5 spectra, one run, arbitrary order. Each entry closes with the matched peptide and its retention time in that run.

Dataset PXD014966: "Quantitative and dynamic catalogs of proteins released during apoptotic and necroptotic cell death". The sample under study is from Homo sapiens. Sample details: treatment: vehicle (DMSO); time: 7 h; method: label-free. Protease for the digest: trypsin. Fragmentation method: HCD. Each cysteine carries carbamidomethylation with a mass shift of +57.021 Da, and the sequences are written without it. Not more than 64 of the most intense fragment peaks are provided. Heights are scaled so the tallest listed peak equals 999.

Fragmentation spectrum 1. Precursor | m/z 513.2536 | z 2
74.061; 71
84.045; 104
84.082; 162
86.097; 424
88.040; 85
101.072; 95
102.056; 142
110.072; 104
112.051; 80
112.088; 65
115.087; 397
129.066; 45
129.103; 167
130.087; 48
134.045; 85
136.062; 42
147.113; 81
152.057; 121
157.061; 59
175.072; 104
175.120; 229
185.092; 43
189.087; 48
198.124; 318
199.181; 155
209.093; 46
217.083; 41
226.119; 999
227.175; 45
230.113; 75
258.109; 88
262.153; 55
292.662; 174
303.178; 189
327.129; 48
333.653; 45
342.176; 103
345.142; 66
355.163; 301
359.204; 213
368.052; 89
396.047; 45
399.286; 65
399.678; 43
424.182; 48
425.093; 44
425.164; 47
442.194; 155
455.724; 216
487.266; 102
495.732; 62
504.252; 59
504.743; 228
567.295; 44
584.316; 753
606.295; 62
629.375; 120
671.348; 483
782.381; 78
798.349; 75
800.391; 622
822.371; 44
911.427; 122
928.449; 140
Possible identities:
#1 PQESPGAPSR (0.99)
Matched peaks: 226.119 [b2]; 584.316 [y6]; 800.391 [y8]; 671.348 [y7]; 198.124 [a2]; 355.163 [b3]; 175.120 [y1]; 504.743 [precursor-NH3 2+]; 455.724 [y9-H2O 2+]; 359.204 [y3]; 292.662 [y6 2+]; 442.194 [b4]; 102.056 [imm. E]; 928.449 [y9]; 911.427 [y9-NH3]; 84.045 [imm. E-H2O]; 342.176 [y3-NH3]; 487.266 [y5]; 101.072 [imm. Q]; 258.109 [internal QE]; 782.381 [y8-H2O]; 230.113 [internal QE-CO]; 345.142 [internal QES]; 112.088 [imm. R-NH3]; 504.252 [precursor-H2O 2+]; 262.153 [y2]; 327.129 [internal QES-H2O]; 189.087 [internal ES-CO]; 424.182 [b4-H2O]; 425.164 [b4-NH3]; 209.093 [b2-NH3]; 129.066 [internal GA]; 567.295 [y6-NH3]; 185.092 [internal SP]; 217.083 [internal ES]
RT (min): 13.2

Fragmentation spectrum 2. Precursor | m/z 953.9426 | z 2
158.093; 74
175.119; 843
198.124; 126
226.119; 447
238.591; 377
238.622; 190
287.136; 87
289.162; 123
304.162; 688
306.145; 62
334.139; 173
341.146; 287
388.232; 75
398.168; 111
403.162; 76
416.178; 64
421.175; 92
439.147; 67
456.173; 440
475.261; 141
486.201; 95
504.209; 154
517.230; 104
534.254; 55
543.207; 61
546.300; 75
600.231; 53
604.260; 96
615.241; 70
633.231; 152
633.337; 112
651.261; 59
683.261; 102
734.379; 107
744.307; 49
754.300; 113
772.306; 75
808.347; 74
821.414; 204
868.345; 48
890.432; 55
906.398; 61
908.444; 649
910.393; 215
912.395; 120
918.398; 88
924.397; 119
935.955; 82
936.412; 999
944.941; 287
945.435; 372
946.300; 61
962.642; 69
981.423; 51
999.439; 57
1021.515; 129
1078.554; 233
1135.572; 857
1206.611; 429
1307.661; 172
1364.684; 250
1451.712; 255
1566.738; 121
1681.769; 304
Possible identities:
#1 PQDDSGTAGGISSTSASVNR (0.99)
Matched peaks: 1135.572 [y12]; 175.119 [y1]; 908.444 [y9]; 226.119 [b2]; 456.173 [b4]; 1206.611 [y13]; 945.435 [precursor-NH3 2+]; 1681.769 [y18]; 341.146 [b3]; 944.941 [precursor-H2O 2+]; 1451.712 [y16]; 1364.684 [y15]; 1078.554 [y11]; 821.414 [y8]; 1307.661 [y14]; 475.261 [y4]; 198.124 [a2]; 289.162 [y2]; 1566.738 [y17]; 754.300 [b8-H2O]; 633.337 [y6]; 734.379 [y7]; 683.261 [b7-H2O]; 287.136 [internal GTAG]; 388.232 [y3]; 772.306 [b8]; 546.300 [y5]; 158.093 [y1-NH3]; 439.147 [b4-NH3]; 543.207 [b5]; 999.439 [b11]; 890.432 [y9-H2O]; 600.231 [b6]; 981.423 [b11-H2O]; 868.345 [b10-H2O]
RT (min): 28.0

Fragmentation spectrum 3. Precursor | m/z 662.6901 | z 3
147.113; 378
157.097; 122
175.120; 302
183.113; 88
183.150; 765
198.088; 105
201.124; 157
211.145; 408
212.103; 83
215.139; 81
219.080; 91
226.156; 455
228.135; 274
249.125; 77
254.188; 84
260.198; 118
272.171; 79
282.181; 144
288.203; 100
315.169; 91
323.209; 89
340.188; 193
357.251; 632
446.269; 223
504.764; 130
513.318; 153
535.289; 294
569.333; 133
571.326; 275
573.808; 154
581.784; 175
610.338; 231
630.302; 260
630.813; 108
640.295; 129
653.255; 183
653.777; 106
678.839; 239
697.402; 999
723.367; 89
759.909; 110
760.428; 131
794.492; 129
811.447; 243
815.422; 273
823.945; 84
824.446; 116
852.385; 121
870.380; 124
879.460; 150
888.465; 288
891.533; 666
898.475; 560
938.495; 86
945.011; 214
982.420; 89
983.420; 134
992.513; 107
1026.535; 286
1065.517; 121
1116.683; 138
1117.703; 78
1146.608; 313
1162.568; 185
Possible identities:
#1 PLEQGDETPKPPKPDPLK (0.99)
Matched peaks: 183.150 [a2]; 891.533 [y8]; 357.251 [y3]; 211.145 [b2]; 147.113 [y1]; 535.289 [internal PPKPD]; 888.465 [y16 2+]; 815.422 [b15 2+]; 446.269 [y8 2+]; 945.011 [y17 2+]; 340.188 [b3]; 879.460 [y16-H2O 2+]; 1116.683 [y10]; 569.333 [y5]; 640.295 [b6]; 870.380 [b8]; 852.385 [b8-H2O]; 260.198 [y2]; 824.446 [y15 2+ M+1]; 759.909 [y14 2+]; 323.209 [internal PKP]; 823.945 [y15 2+]
RT (min): 39.3

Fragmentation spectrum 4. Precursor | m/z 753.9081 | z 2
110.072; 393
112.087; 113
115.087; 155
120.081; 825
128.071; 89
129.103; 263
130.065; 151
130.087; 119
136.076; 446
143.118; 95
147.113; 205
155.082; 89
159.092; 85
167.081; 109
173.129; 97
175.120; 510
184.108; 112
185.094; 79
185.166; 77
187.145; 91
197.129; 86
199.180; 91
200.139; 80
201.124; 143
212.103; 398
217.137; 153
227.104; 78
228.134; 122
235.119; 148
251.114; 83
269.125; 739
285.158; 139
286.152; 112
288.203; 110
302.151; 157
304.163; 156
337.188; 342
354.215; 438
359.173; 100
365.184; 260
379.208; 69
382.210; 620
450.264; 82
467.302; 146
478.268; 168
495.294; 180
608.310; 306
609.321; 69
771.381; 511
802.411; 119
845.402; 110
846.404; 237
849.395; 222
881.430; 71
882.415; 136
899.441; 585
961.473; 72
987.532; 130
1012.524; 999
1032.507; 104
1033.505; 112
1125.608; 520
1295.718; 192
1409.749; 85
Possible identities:
#1 PNGLILQYGTAGFR (0.99)
Matched peaks: 1012.524 [y9]; 120.081 [imm. F]; 269.125 [b3]; 382.210 [b4]; 899.441 [y8]; 1125.608 [y10]; 771.381 [y7]; 175.120 [y1]; 136.076 [imm. Y]; 354.215 [a4]; 212.103 [b2]; 365.184 [b4-NH3]; 1295.718 [y12]; 495.294 [b5]; 478.268 [b5-NH3]; 467.302 [a5]; 285.158 [internal NGL]; 882.415 [y8-NH3]; 112.087 [imm. R-NH3]; 184.108 [a2]; 1409.749 [y13]; 251.114 [b3-H2O]; 881.430 [y8-H2O]; 379.208 [y3]
RT (min): 75.2

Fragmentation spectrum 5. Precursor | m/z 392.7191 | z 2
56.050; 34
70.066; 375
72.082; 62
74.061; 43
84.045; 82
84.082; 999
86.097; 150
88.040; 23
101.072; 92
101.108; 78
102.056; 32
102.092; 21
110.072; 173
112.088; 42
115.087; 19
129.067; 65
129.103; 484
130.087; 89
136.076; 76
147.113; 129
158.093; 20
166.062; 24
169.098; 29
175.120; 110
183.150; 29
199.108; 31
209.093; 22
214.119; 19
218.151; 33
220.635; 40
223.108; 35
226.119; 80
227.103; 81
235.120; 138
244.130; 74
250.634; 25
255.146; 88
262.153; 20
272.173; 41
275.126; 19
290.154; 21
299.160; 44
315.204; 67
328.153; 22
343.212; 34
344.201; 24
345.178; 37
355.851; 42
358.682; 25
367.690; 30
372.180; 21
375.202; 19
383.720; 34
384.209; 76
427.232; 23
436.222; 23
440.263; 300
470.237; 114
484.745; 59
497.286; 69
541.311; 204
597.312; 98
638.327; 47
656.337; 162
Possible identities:
#1 KDTPAPR (0.99)
Matched peaks: 84.082 [imm. K-NH3]; 70.066 [imm. P]; 440.263 [y4]; 541.311 [y5]; 656.337 [y6]; 175.120 [y1]; 255.146 [y2-NH3]; 227.103 [b2-NH3]; 226.119 [b2-H2O]; 101.108 [a1]; 384.209 [precursor-NH3 2+]; 244.130 [b2]; 638.327 [y6-H2O]; 74.061 [imm. T]; 112.088 [imm. R-NH3]; 272.173 [y2]; 220.635 [y4 2+]; 345.178 [b3]; 383.720 [precursor-H2O 2+]; 343.212 [y3]; 88.040 [imm. D]; 328.153 [b3-NH3]; 158.093 [y1-NH3]; 262.153 [y5-H2O 2+]
RT (min): 8.8